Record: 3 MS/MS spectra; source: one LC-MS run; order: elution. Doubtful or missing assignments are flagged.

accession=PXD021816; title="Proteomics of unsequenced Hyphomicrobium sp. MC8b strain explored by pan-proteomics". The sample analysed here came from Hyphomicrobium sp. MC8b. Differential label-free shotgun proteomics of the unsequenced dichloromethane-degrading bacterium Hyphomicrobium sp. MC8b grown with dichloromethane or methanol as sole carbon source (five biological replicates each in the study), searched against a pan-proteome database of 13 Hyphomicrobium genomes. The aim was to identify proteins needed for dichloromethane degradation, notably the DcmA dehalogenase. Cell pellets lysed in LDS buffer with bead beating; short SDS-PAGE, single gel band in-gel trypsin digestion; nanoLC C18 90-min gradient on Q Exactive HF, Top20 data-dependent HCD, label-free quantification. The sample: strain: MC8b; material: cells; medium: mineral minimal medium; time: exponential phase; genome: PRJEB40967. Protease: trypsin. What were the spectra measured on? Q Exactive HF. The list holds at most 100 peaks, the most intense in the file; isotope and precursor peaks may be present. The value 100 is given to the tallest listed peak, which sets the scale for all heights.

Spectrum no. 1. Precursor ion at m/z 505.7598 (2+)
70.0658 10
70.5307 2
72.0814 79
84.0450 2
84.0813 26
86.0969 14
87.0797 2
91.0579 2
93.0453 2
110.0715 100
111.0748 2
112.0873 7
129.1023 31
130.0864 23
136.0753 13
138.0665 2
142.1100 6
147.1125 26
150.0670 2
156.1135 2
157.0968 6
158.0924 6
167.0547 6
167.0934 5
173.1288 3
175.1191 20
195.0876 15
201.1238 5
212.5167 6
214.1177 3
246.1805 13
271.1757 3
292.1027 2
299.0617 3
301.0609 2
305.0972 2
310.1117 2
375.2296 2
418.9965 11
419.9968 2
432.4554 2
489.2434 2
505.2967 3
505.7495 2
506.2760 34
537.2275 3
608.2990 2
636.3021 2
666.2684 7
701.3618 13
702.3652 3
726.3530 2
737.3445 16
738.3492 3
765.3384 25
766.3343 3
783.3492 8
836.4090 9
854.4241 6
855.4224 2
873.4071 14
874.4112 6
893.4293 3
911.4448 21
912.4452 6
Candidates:
1. VGGATEVEVK and a sodium ion in place of a proton (+21.982 Da), position not fixed by the fragments (highly likely, 90%)
Observed mass: 1009.505 Da
Fragment assignments:
72.0814	immonium V
84.0450	immonium E-H2O
84.0813	immonium K-NH3
129.1023	a(2)
130.0864	y(1)-NH3
147.1125	y(1)
157.0968	b(2)
214.1177	b(3)
246.1805	y(2)
537.2275	b(6)
608.2990	a(7)
636.3021	b(7)
737.3445	a(8)
738.3492	a(8) M+1
765.3384	b(8)
836.4090	y(8)-H2O
854.4241	y(8)
855.4224	y(8) M+1
893.4293	y(9)-H2O
911.4448	y(9)
912.4452	y(9) M+1

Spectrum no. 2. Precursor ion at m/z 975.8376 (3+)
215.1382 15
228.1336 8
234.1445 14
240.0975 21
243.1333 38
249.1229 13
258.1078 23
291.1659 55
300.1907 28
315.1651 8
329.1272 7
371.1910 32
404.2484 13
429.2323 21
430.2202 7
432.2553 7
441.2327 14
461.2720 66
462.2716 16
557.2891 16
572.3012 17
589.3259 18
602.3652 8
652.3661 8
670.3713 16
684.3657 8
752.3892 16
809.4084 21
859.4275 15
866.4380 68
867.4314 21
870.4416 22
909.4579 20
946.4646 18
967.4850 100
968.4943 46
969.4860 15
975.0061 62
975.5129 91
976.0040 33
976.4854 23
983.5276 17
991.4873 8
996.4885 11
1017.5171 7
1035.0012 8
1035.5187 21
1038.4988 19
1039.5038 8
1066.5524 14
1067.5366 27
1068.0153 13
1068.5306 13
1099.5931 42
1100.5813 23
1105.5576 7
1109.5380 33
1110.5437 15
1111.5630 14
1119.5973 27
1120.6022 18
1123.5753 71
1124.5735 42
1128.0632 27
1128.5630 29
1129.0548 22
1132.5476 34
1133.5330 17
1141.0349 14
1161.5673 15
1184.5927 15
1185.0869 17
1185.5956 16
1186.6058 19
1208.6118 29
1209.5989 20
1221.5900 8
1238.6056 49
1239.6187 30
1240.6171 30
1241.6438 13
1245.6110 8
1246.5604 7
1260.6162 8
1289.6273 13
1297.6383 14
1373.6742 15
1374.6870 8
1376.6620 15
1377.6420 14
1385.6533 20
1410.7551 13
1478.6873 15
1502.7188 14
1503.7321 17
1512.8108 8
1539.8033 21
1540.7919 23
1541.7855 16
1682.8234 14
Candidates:
1. SVIEQLWSRPTLEFN(deam)GVTGGYQGIGSK as its M+1 isotope (highly likely, 90%)
Observed mass: 2924.491 Da (M+1 peak)
Fragment assignments:
215.1382	internal TL
228.1336	internal GIG
234.1445	y(2)
240.0975	internal EQ-H2O
243.1333	internal IE
258.1078	internal EQ
291.1659	y(3)
300.1907	b(3)
315.1651	internal GVTG
371.1910	internal IEQ
404.2484	y(4)
429.2323	b(4)
430.2202	internal WSR
441.2327	internal PTLE
461.2720	y(5)
462.2716	y(5) M+1
557.2891	b(5)
572.3012	y(6)-NH3
589.3259	y(6)
652.3661	b(6)-H2O
670.3713	b(6)
752.3892	y(7)
809.4084	y(8)
866.4380	y(9)
967.4850	y(10)
968.4943	y(10) M+1
991.4873	y(19)++
1035.0012	y(20)++
1066.5524	y(11)
1099.5931	b(9)
1105.5576	y(12)-H2O
1123.5753	y(12)
1124.5735	y(12) M+1
1128.0632	y(21)++
1128.5630	y(21)++ M+1
1129.0548	y(21)++ M+2
1184.5927	y(22)++
1185.0869	y(22)++ M+1
1185.5956	y(22)++ M+2
1221.5900	y(13)-NH3
1238.6056	y(13)
1239.6187	y(13) M+1
1240.6171	y(13) M+2
1385.6533	y(14)
1410.7551	b(12)
1539.8033	b(13)

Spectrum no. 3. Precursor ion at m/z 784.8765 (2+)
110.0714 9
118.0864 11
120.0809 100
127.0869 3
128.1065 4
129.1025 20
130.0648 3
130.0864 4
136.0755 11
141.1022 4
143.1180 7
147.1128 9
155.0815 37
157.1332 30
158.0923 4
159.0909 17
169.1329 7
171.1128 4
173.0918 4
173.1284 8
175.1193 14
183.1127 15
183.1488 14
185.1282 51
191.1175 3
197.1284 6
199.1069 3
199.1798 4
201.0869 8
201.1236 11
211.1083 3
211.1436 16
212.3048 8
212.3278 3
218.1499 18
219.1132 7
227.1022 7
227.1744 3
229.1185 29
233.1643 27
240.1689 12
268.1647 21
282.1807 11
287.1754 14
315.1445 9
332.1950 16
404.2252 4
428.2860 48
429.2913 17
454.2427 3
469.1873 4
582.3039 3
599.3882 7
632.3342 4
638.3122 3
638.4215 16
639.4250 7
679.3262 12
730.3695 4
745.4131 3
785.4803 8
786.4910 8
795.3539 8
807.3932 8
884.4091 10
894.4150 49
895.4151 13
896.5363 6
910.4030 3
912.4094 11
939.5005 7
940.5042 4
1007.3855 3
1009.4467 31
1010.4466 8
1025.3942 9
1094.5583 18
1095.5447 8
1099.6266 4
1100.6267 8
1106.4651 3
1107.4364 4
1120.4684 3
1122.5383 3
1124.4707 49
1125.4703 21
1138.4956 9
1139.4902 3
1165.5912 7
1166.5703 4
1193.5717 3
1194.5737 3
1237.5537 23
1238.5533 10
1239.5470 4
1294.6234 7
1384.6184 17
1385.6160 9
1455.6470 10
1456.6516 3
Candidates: unknown
Observed mass: 1567.738 Da